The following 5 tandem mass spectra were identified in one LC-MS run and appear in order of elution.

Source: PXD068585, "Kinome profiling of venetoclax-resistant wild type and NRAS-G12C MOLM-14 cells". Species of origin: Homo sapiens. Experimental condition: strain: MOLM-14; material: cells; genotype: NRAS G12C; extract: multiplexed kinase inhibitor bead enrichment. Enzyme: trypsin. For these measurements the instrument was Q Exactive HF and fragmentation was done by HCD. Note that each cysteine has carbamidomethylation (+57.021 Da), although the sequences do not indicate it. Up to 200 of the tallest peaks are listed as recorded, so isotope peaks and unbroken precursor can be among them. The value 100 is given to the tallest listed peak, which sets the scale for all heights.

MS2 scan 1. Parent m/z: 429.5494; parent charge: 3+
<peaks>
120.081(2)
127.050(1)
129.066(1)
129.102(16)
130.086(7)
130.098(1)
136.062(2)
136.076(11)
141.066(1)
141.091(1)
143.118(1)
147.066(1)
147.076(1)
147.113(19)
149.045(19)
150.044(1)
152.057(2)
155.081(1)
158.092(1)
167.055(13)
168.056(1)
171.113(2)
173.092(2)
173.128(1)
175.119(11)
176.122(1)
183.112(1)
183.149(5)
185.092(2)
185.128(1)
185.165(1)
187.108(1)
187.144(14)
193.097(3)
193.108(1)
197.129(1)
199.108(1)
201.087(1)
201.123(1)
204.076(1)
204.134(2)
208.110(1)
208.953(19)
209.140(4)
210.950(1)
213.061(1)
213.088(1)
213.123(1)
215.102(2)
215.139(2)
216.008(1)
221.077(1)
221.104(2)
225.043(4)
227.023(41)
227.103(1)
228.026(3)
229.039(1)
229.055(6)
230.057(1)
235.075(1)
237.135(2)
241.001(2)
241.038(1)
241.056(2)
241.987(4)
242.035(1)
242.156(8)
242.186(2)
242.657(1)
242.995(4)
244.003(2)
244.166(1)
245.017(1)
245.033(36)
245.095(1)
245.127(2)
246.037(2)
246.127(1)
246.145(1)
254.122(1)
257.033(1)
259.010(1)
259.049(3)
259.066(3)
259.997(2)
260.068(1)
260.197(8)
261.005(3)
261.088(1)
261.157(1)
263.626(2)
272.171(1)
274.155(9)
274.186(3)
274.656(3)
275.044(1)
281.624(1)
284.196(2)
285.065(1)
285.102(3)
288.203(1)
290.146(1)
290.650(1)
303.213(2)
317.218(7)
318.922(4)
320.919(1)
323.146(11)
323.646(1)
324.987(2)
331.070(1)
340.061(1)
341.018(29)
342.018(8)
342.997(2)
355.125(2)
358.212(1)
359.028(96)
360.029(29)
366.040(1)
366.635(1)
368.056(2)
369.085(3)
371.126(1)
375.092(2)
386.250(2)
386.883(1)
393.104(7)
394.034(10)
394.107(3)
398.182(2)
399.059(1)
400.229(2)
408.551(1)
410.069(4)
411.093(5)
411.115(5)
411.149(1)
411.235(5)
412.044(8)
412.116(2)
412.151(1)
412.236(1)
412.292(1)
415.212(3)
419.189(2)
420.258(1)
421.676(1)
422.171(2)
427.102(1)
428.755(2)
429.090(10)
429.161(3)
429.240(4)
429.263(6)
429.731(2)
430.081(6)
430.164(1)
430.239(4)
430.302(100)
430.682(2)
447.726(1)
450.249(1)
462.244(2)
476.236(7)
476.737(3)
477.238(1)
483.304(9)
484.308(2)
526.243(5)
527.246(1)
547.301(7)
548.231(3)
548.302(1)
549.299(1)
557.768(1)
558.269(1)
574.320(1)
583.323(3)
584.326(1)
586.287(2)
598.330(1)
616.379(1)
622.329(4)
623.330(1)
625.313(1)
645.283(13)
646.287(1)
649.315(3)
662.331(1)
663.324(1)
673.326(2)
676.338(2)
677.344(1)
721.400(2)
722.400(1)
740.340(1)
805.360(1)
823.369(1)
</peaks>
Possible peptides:
* HM(ox)LQVDPM(ox)KR (0.90)
What each peak is:
- y1-NH3, 158.09
- y1, 175.12
- y1 iso1, 176.12
- b2-CH4SO, 221.10
- y4-CH4SO 2+, 242.16
- y4-CH4SO 2+ iso1, 242.66
- b4 2+, 263.63
- y4 2+, 274.16
- y4 2+ iso1, 274.66
- b2, 285.10
- y2, 303.21
- y3-CH4SO, 386.25
- b3, 398.18
- y3, 450.25
- b4-CH4SO, 462.24
- y4-CH4SO, 483.30
- y4-CH4SO iso1, 484.31
- b4, 526.24
- b4 iso1, 527.25
- y4, 547.30
- y4 iso1, 548.30
- y5-CH4SO, 598.33
- b5, 625.31
- y5, 662.33
- b6-CH4SO, 676.34
- b6-CH4SO iso1, 677.34
- b6, 740.34

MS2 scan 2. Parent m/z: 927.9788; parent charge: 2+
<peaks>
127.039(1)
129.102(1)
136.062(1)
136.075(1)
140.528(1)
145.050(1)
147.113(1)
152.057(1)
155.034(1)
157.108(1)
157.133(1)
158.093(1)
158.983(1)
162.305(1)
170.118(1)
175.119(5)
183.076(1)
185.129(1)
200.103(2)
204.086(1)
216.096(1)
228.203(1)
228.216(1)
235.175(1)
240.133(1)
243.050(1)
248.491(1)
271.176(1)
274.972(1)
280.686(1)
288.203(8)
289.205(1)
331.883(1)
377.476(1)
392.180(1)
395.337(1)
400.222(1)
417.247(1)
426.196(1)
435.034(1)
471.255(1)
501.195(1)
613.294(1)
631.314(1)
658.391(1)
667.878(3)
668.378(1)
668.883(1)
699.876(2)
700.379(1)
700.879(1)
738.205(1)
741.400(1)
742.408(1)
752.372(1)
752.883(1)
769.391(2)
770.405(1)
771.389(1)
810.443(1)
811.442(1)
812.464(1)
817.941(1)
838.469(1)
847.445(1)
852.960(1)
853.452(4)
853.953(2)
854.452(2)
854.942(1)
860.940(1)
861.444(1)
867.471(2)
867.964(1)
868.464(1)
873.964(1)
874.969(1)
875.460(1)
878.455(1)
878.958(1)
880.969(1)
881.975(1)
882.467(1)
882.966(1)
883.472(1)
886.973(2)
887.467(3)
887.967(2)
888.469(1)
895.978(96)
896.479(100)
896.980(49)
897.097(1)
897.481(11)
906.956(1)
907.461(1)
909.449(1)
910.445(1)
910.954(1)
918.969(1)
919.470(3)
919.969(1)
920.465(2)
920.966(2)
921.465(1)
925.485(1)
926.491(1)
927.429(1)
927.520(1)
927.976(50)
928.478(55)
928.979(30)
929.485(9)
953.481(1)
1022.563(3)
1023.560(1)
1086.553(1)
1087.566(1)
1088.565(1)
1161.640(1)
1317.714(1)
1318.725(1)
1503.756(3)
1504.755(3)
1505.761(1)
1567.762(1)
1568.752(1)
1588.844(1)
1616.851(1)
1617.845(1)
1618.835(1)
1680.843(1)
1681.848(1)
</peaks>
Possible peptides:
* AQAGEGVRPSPM(ox)QLELR (0.90)
What each peak is:
- y1-H2O, 157.11
- y1-NH3, 158.09
- y1, 175.12
- b2-NH3, 183.08
- b2, 200.10
- y2-NH3, 271.18
- y2, 288.20
- y2 iso1, 289.21
- y3-NH3, 400.22
- y3, 417.25
- b7, 613.29
- y5, 658.39
- y12-CH4SO 2+, 667.88
- y12-CH4SO 2+ iso1, 668.38
- y12-CH4SO 2+ iso2, 668.88
- y12 2+, 699.88
- y12 2+ iso1, 700.38
- y12 2+ iso2, 700.88
- a8, 741.40
- a8 iso1, 742.41
- b8-NH3, 752.37
- b8, 769.39
- p-CH4SO 2+, 895.98
- p-CH4SO 2+ iso1, 896.48
- p-CH4SO 2+ iso2, 896.98
- p-CH4SO 2+ iso3, 897.48
- p-H2O 2+, 918.97
- p-NH3 2+, 919.47
- p-NH3 2+ iso1, 919.97
- a10, 925.49
- a10 iso1, 926.49
- p 2+, 927.98
- p 2+ iso1, 928.48
- p 2+ iso2, 928.98
- p 2+ iso3, 929.49
- b10, 953.48
- y9-CH4SO, 1022.56
- y9-CH4SO iso1, 1023.56
- y9, 1086.55
- b15-CH4SO, 1503.76
- b15-CH4SO iso1, 1504.76
- b15-CH4SO iso2, 1505.76
- b15, 1567.76
- b16, 1680.84
- b16 iso1, 1681.85

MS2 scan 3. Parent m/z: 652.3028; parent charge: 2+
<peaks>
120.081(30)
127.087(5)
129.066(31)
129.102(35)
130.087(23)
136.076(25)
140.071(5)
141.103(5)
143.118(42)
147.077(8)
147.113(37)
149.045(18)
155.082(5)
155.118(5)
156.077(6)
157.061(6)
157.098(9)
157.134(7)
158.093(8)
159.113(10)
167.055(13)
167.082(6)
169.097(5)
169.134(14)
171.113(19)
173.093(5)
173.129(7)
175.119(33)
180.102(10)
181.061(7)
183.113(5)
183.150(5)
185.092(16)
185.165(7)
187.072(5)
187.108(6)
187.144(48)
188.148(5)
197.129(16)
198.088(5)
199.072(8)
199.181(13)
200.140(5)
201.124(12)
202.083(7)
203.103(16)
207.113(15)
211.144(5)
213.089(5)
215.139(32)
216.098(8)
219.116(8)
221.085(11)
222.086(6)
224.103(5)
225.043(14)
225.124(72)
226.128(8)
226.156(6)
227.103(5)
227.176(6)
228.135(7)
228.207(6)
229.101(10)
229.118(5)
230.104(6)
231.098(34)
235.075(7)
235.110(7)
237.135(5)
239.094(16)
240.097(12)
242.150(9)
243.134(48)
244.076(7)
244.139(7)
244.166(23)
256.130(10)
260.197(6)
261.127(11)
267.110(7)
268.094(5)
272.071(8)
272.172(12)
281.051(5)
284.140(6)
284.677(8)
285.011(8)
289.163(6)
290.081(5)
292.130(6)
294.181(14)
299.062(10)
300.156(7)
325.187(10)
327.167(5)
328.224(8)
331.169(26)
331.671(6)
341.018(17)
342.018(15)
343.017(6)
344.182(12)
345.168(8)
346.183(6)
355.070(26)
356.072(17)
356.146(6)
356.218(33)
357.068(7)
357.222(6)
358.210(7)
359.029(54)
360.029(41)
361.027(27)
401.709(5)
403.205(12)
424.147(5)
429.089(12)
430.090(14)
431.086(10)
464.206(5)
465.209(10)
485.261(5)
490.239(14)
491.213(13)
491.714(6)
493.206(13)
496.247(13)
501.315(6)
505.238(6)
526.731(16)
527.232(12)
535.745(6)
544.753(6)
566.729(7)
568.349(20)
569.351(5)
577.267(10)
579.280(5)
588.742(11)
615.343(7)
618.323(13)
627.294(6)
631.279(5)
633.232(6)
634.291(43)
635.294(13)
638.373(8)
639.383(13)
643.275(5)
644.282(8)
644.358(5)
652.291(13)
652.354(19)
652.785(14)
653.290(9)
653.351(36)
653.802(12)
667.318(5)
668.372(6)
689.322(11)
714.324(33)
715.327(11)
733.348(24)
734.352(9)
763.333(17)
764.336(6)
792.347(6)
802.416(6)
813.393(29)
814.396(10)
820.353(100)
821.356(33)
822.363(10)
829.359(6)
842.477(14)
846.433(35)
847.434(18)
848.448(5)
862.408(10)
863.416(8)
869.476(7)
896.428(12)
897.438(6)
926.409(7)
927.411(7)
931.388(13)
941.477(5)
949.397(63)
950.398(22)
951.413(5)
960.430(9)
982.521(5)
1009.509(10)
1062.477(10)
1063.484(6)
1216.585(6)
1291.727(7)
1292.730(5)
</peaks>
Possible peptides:
* TELM(ox)VSMGYTR (0.90)
What each peak is:
- imm Y, 136.08
- y1-NH3, 158.09
- y1, 175.12
- a2, 203.10
- b2-H2O, 213.09
- b2, 231.10
- b3, 344.18
- b4, 491.21
- y4, 496.25
- y5, 627.29
- y6, 714.32
- y6 iso1, 715.33
- y7, 813.39
- y7 iso1, 814.40
- y8-CH4SO, 896.43
- y8-CH4SO iso1, 897.44
- y8, 960.43
- y9-CH4SO, 1009.51

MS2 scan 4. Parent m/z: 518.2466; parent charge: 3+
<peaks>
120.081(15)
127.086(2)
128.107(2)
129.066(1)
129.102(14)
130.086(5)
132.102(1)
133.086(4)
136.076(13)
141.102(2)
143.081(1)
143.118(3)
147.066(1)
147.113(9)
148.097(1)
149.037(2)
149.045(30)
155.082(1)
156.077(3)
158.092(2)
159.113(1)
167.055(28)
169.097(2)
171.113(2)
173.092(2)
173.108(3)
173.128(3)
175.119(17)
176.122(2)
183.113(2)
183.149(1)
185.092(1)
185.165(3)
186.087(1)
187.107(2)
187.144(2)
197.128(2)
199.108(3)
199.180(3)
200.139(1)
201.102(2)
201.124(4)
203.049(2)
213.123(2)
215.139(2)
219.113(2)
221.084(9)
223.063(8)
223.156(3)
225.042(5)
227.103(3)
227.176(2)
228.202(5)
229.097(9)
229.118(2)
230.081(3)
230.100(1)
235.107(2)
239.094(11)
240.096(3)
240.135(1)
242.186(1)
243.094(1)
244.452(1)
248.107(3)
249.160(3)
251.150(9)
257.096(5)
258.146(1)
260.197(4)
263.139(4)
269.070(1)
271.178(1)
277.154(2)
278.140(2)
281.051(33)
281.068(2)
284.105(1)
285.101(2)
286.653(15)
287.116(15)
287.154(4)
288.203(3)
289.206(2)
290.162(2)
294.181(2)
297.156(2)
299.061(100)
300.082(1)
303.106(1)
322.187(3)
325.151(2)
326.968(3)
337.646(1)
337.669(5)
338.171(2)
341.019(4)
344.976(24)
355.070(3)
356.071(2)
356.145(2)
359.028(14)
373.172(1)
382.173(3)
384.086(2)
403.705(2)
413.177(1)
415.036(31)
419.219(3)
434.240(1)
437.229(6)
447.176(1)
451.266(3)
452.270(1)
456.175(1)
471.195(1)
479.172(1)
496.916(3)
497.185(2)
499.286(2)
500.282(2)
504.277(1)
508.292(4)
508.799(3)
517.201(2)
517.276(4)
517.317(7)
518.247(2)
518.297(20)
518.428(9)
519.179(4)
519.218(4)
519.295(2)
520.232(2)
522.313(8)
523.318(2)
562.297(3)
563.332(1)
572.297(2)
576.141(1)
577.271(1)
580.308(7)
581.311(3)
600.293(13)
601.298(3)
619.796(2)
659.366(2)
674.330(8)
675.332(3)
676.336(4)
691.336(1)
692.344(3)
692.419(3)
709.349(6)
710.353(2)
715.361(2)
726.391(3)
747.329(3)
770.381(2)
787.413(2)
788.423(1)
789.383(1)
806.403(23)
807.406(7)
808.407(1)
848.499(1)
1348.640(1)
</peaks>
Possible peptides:
* HLWYM(ox)PEEYIR (0.99)
What each peak is:
- imm Y, 136.08
- y1-NH3, 158.09
- y1, 175.12
- y1 iso1, 176.12
- a2, 223.16
- b2, 251.15
- y2-NH3, 271.18
- y2, 288.20
- y6 2+, 403.71
- b3-H2O, 419.22
- y3-NH3, 434.24
- b3, 437.23
- y3, 451.27
- y3 iso1, 452.27
- p-CH4SO 3+, 496.92
- p 3+, 518.25
- y4-H2O, 562.30
- a4, 572.30
- y4, 580.31
- y4 iso1, 581.31
- b4, 600.29
- b4 iso1, 601.30
- y5-H2O, 691.34
- y5, 709.35
- y5 iso1, 710.35
- b5, 747.33
- y6-NH3, 789.38
- y6, 806.40
- y6 iso1, 807.41
- y6 iso2, 808.41

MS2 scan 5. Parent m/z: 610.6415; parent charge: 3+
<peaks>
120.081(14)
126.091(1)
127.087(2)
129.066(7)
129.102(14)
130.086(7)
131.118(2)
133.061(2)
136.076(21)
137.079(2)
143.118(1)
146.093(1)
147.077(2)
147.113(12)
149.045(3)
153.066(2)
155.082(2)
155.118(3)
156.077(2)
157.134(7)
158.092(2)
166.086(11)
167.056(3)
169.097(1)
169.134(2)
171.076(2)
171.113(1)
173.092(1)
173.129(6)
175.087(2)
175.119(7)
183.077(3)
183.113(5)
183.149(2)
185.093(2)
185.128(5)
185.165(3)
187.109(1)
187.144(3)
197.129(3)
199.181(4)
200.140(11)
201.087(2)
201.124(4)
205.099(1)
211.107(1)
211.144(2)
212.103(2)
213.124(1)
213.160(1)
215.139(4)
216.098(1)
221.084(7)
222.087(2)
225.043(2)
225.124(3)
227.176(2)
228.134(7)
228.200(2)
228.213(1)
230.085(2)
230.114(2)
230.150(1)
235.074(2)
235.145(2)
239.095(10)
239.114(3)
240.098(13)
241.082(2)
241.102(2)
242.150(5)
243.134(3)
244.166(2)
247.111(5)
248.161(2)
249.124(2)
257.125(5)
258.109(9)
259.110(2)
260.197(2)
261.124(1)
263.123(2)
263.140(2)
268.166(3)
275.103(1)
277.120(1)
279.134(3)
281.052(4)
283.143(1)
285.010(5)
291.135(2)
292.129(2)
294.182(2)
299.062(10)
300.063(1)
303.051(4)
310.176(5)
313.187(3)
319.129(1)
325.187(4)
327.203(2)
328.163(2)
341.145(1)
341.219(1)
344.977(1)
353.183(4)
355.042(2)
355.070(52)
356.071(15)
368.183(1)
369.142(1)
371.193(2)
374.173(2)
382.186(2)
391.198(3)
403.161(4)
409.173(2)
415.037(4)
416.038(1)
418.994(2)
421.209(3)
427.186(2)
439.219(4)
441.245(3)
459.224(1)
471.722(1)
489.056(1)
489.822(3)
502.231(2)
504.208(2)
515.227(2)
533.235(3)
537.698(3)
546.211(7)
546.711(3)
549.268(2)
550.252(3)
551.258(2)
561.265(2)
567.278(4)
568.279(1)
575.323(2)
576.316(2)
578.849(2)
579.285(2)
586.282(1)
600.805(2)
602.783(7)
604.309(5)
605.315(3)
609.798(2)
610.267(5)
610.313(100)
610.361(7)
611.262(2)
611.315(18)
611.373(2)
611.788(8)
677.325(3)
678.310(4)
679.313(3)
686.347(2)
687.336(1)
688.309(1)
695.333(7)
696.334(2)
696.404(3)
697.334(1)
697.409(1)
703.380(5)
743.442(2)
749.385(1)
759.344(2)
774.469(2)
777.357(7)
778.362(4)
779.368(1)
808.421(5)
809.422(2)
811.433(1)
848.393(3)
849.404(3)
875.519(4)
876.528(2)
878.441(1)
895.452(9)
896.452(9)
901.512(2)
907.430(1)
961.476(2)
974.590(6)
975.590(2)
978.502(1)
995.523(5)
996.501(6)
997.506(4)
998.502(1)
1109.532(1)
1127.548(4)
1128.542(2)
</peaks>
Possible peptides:
* LAQQYVMTSLQQEYK (0.99)
What each peak is:
- y1-H2O, 129.10
- y1-NH3, 130.09
- imm Y, 136.08
- imm Y iso1, 137.08
- y2-NH3 2+, 147.08
- y1, 147.11
- a2, 157.13
- b2, 185.13
- y3-H2O 2+, 211.11
- y2, 310.18
- b3, 313.19
- internal AQQ, 328.16
- internal QYV, 391.20
- y3-H2O, 421.21
- y3, 439.22
- b4, 441.25
- y4-H2O, 549.27
- y4-NH3, 550.25
- y4-NH3 iso1, 551.26
- y4, 567.28
- y4 iso1, 568.28
- a5, 576.32
- b5, 604.31
- b5 iso1, 605.32
- y5-H2O, 677.33
- y5-NH3, 678.31
- b6-NH3, 686.35
- y5, 695.33
- y5 iso1, 696.33
- y5 iso2, 697.33
- b6, 703.38
- y6, 808.42
- y6 iso1, 809.42
- y7, 895.45
- y7 iso1, 896.45
- y8, 996.50
- y8 iso1, 997.51
- y8 iso2, 998.50
- y9-H2O, 1109.53
- y9, 1127.55
- y9 iso1, 1128.54